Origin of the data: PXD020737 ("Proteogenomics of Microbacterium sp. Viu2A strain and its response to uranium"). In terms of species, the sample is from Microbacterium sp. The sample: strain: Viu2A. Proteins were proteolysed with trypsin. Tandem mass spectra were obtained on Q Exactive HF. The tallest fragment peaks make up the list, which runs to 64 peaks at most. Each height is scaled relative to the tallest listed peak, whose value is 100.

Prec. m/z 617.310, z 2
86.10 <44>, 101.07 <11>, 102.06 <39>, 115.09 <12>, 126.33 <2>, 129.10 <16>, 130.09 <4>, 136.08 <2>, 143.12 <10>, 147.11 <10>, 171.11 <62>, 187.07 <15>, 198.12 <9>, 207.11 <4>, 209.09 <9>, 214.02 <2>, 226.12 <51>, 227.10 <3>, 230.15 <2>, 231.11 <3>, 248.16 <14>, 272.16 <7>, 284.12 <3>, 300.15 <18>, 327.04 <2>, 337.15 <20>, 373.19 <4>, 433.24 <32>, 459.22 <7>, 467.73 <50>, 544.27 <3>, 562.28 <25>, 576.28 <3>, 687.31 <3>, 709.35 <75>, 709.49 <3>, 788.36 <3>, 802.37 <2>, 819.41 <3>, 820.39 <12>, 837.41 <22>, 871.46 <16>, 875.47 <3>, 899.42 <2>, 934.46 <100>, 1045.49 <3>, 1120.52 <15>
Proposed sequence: LGEPQFEGQTK - 99%
Calculated monoisotopic mass: 1232.6037 Da | Share of listed intensity explained: 89% | Bond coverage: 9 of 10 | Protein match: DNA gyrase subunit B (gyrB, A0AAJ5VBE1) | Position in protein: 376-386
Explained peaks:
86.10 <44> imm. L/I, 101.07 <11> imm. Q, 102.06 <39> imm. E, 115.09 <12> ?, 126.33 <2> ?, 129.10 <16> y1-H2O+, 130.09 <4> y1-NH3+, 136.08 <2> ?, 143.12 <10> a2+, 147.11 <10> y1+, 171.11 <62> b2+, 187.07 <15> int(GE), 198.12 <9> int(PQ-CO), 207.11 <4> ?, 209.09 <9> int(EP-H2O), 214.02 <2> ?, 226.12 <51> int(PQ), 227.10 <3> int(EP), 230.15 <2> y2-H2O+, 231.11 <3> ?, 248.16 <14> y2+, 272.16 <7> a3+, 284.12 <3> int(GEP), 300.15 <18> b3+, 327.04 <2> ?, 337.15 <20> ?, 373.19 <4> int(PQF), 433.24 <32> y4+, 459.22 <7> y8-NH3++, 467.73 <50> y8++, 544.27 <3> y5-H2O+, 562.28 <25> y5+, 576.28 <3> ?, 687.31 <3> int(PQFEGQ), 709.35 <75> y6+, 709.49 <3> ?, 788.36 <3> ?, 802.37 <2> ?, 819.41 <3> ?, 820.39 <12> y7-NH3+, 837.41 <22> y7+, 871.46 <16> ?, 875.47 <3> ?, 899.42 <2> ?, 934.46 <100> y8+, 1045.49 <3> y9-H2O+, 1120.52 <15> y10+